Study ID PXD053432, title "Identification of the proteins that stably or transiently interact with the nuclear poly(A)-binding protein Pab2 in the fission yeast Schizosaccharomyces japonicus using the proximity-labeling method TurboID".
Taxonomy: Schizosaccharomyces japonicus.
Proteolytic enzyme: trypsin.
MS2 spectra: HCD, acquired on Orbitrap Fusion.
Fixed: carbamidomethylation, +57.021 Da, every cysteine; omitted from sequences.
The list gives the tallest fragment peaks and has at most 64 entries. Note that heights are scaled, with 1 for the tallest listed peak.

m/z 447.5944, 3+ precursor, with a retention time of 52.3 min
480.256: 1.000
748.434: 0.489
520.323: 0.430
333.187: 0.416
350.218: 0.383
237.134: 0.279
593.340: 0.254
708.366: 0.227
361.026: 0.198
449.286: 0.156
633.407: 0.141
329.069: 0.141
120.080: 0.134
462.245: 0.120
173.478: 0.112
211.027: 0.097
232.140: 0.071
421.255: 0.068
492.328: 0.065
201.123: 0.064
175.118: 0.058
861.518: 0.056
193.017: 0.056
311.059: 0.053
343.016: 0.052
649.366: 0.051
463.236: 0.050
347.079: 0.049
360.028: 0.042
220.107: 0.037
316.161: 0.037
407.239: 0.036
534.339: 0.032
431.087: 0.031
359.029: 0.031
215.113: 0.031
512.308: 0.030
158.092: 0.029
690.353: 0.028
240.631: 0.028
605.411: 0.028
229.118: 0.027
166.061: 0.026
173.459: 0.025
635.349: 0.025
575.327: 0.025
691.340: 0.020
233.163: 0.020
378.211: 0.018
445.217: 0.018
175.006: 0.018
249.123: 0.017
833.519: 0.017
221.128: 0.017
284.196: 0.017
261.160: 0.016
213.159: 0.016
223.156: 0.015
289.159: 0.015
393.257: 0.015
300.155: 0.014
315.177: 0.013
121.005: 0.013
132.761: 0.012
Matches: {"VHIVALDIFTGR": "near certain, 99%"}
Chemical formula: C62H101N17O16
Share of listed intensity explained: 79%
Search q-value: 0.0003
Protein: Eukaryotic translation initiation factor 5A (tif51, B6K1S7)
Position in protein: 57-68
Stretches of unproven order: V1-H2
Marked peaks: [(120.080, "immonium F"), (158.092, "y1-NH3"), (175.118, "y1"), (201.123, "int. LD-CO"), (213.159, "int. IV"), (215.113, "y2-NH3"), (221.128, "int. FT-CO"), (229.118, "int. LD"), (232.140, "y2"), (233.163, "int. IF-CO"), (237.134, "b2"), (240.631, "y4++"), (249.123, "int. FT"), (261.160, "int. IF"), (284.196, "int. IVA"), (300.155, "int. ALD"), (315.177, "y3-H2O"), (316.161, "y3-NH3"), (333.187, "y3"), (350.218, "b3"), (421.255, "int. HIVA"), (449.286, "b4"), (462.245, "y4-H2O"), (480.256, "y4"), (492.328, "a5"), (520.323, "b5"), (575.327, "y5-H2O"), (593.340, "y5"), (605.411, "a6"), (633.407, "b6"), (690.353, "y6-H2O"), (691.340, "y6-NH3"), (708.366, "y6"), (748.434, "b7"), (833.519, "a8"), (861.518, "b8")]